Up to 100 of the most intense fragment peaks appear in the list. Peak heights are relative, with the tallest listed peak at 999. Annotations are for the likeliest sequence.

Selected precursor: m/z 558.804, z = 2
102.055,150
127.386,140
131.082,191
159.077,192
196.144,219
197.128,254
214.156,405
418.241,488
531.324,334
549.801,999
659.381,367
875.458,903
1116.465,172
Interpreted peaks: y4 (418.241), y5 (531.324), y6 (659.381), y8 (875.458), a2 (214.156), prec-H2O 2+ (549.801), E immonium (102.055)
What it could be:
1. QLSEQLGVSR - 90%
Modifications: none; Molecular formula: C46H81N15O17; Bonds covered: 4 of 9; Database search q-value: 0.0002; Protein: FadR family transcriptional regulator (CPZ25_002230, A0A4P9C462); Location: 39-48; Taxon: Eubacterium maltosivorans; Stretches of unproven order: Q1-L2, S3-E4, G7-R10

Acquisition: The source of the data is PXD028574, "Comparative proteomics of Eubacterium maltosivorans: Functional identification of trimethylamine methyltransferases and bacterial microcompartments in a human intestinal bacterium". Species of origin: Eubacterium maltosivorans. The sample: material: cells; medium: basal medium with 2.5 g/L peptone and 2.5 g/L yeast extract; time: late exponential phase. Proteins were subjected to digestion with trypsin. MS2 spectra: HCD, acquired on Orbitrap Exploris 480.